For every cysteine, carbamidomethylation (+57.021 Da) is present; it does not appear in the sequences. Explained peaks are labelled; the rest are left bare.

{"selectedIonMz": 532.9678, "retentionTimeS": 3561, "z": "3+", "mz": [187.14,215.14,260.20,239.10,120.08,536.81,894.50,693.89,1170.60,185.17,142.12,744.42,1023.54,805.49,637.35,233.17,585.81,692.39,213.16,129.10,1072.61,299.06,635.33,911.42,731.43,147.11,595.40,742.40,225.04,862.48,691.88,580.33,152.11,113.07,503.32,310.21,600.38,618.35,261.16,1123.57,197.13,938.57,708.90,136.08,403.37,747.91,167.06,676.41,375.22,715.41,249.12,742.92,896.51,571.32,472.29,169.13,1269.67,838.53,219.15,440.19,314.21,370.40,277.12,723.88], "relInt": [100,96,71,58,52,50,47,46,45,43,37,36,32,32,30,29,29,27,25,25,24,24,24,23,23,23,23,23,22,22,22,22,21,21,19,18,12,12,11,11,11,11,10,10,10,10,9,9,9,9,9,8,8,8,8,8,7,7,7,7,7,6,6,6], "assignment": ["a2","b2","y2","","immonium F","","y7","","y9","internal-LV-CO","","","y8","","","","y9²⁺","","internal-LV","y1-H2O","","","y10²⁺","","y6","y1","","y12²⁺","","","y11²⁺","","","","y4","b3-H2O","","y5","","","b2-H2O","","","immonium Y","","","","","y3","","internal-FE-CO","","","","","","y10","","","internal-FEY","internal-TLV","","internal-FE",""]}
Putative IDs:
  LTLVFEYLDKDLK: 0.99
PTMs: none; Share of listed intensity explained: 53%; Bond coverage: 12 of 12

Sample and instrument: The sample originates from Homo sapiens. Fragmentation: HCD.